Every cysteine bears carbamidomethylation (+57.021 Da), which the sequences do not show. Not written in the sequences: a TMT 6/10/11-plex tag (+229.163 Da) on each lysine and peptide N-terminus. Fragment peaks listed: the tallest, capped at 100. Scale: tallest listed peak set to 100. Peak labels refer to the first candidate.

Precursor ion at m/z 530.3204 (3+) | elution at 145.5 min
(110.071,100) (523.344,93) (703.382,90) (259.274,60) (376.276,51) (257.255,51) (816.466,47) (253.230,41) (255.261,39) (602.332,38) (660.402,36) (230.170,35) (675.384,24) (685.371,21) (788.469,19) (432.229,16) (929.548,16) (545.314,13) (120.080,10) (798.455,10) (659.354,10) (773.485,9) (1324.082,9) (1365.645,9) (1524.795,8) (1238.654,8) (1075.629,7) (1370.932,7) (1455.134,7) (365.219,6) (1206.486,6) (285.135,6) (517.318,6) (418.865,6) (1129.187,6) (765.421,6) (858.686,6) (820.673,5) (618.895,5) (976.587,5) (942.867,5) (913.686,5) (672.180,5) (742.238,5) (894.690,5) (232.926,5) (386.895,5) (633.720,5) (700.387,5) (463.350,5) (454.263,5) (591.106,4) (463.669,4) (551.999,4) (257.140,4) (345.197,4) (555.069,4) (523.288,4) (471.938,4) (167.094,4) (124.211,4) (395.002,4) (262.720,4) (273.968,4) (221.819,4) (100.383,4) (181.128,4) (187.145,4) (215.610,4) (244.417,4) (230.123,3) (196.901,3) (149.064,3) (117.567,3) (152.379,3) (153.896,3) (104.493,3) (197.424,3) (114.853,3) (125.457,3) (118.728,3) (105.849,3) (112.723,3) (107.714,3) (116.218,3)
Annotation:
- y1, 376.276
- y2, 523.344
- y3, 660.402
- y4, 773.485
- b1, 345.197
- b2, 432.229
- b3, 545.314
- b4, 602.332
- b5, 703.382
- b6, 816.466
- b7, 929.548
- b5-H2O, 685.371
- b6-H2O, 798.455
- a3, 517.318
- a5, 675.384
- a6, 788.469
- int. HF-CO, 257.140
- int. HF, 285.135
- immonium H, 110.071
- immonium F, 120.080
- cleaved tag, 230.170
Best hit: DSLGTLLHFK (0.99)
Modified residues: only the fixed ones
Elemental formula: C68[13C]8H123N15[15N]2O19
Theoretical neutral mass: 1587.9390 Da
Cleavages seen: 9 of 9
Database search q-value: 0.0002
From protein: Laminin G domain-containing protein (MGAL_10B064576, A0A8B6BK20)

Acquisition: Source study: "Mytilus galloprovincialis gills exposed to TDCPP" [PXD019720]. Organism: Mytilus galloprovincialis. Sample details: run type: fraction series; material: gills; mixed conditions: control, solvent control (acetone) and TDCPP 10 µg/L at 7 and 28 days; extract: high pH reversed-phase peptide fraction; fraction: fraction 7. Digestion enzyme: trypsin. The spectra were recorded on LTQ Orbitrap Elite.